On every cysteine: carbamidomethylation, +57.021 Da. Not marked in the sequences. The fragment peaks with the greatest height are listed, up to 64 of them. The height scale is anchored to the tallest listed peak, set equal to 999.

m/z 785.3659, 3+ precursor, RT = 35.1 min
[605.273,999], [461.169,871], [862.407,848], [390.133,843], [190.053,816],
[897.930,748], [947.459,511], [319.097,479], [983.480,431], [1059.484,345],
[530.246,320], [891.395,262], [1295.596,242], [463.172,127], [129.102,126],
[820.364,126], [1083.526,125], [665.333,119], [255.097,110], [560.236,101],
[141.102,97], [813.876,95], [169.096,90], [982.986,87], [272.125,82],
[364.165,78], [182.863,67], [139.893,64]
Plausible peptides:
#1 [+42.0106]-M[+15.9949]EAAVAPGRDAPAPAASQPSGCGK	almost certain, 99%
Elemental formula: C96H156N30O35S2
Error: -1.4 ppm
Bond coverage: 12 of 23
Source protein: Selenocysteine lyase (SCLY, Q96I15)
Observed mass: 2353.076 Da
Fragment matches:
[605.273,999] y6, [461.169,871] b4, [862.407,848] y18^2, [390.133,843] b3, [190.053,816] b1,
[897.930,748] y19^2, [947.459,511] y20^2, [319.097,479] b2, [983.480,431] ?, [1059.484,345] y11,
[530.246,320] y11^2, [891.395,262] y9, [1295.596,242] b13, [463.172,127] ?, [129.102,126] y1-H2O,
[820.364,126] y8, [1083.526,125] ?, [665.333,119] ?, [255.097,110] b2-CH4SO, [560.236,101] b5,
[141.102,97] int. AP-CO, [813.876,95] y17^2, [169.096,90] int. AP, [982.986,87] y21^2, [272.125,82] int. EAA,
[364.165,78] y3, [182.863,67] ?, [139.893,64] ?

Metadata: Species of origin: Homo sapiens. Proteins were cut into peptides with trypsin. MS/MS fragmentation: HCD.